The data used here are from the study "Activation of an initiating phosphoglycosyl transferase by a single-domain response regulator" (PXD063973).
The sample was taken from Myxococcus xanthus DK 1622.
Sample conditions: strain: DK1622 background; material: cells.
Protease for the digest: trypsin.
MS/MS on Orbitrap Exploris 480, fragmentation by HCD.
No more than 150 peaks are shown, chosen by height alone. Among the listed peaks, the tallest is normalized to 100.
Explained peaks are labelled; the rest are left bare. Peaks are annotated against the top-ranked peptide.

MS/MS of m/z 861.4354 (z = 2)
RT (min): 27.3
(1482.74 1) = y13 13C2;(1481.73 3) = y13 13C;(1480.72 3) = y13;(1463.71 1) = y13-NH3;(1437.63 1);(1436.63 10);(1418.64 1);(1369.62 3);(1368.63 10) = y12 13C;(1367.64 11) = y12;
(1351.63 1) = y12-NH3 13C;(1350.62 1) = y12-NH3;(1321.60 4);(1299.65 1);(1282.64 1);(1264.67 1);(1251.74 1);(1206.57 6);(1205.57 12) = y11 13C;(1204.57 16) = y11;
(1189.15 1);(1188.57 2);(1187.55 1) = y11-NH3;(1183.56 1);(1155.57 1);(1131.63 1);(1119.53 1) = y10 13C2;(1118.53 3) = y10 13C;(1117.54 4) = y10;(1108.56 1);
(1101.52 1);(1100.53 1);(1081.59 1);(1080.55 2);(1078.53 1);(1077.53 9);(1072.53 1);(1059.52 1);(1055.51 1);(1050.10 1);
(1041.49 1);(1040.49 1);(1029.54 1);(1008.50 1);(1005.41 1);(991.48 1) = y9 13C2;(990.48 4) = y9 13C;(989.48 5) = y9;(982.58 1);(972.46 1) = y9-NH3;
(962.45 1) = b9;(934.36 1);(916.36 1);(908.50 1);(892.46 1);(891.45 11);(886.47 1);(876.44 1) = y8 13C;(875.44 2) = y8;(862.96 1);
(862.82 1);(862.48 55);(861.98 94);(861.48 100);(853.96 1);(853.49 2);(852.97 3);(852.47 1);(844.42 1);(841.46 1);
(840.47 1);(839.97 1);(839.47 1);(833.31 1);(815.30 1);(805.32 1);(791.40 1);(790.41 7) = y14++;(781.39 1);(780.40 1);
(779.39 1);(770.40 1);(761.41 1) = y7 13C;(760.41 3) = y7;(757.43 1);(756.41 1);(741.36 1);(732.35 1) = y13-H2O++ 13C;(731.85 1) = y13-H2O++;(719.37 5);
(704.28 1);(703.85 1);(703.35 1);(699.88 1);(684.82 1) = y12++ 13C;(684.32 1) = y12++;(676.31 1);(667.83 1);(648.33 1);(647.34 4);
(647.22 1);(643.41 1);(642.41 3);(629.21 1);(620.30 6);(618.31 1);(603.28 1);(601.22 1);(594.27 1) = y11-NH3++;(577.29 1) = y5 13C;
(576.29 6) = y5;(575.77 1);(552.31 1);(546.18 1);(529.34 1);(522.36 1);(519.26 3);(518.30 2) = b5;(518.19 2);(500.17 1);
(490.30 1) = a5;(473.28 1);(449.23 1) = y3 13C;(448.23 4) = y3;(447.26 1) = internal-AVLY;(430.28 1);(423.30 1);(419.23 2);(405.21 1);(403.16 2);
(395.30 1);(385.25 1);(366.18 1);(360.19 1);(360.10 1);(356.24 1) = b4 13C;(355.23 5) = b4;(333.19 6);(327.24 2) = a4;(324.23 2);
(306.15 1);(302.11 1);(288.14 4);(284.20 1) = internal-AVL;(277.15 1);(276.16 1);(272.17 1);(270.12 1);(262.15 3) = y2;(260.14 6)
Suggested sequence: AAVLYSQNDLAGAWSR - 0.99
Mods: none; Chemical formula: C76H116N22O24; Calculated mass: 1720.8533 Da; Precursor mass error: +1.7 ppm; Bonds covered: 11 of 15; Precursor neutral mass: 1720.856 Da; Order not shown by the fragments: L10-A11, G12-A13, S15-R16
Likely co-fragmented peptide: TWDDEWTAVTADGTR [z=2] - 288.14 [b2], 333.19 [y3], 403.16 [b3], 518.19 [b4], 620.30 [y6], 719.37 [y7], 833.31 [b6], 891.45 [y9], 934.36 [b7], 1077.53 [y10], 1206.57 [y11], 1321.60 [y12], 1436.63 [y13]